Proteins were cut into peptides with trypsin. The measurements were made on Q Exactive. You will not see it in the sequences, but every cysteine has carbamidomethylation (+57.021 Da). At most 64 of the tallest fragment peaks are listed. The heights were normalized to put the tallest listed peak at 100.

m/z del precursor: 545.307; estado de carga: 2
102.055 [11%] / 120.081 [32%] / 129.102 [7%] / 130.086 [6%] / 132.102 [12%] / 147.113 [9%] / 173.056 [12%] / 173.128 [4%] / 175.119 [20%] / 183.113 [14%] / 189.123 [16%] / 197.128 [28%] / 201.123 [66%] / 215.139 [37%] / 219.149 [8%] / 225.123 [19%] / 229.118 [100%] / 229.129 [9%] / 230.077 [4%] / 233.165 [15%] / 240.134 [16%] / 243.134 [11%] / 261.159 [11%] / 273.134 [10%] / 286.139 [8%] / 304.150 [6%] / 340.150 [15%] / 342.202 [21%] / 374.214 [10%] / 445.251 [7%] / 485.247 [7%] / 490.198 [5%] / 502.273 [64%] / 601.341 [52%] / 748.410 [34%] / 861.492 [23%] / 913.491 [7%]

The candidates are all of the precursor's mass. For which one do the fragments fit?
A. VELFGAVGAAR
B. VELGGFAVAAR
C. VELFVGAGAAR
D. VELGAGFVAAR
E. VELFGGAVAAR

It's C: VELFVGAGAAR. Matched fragment ions of the b and y series: 7 for A, 5 for B, 9 for C, 5 for D and 6 for E.

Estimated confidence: 99%
Peaks accounted for:
* 175.119 = y(1)
* 374.214 = y(4)
* 445.251 = y(5)
* 502.273 = y(6)
* 601.341 = y(7)
* 748.410 = y(8)
* 861.492 = y(9)
* 229.118 = b(2)
* 342.202 = b(3)
* 229.129 = y(2)-NH3
* 485.247 = y(6)-NH3
* 201.123 = a(2)
* 215.139 = internal EL-CO
* 225.123 = internal EL-H2O
* 233.165 = internal LF-CO
* 243.134 = internal EL
* 261.159 = internal LF
* 102.055 = immonium E
* 120.081 = immonium F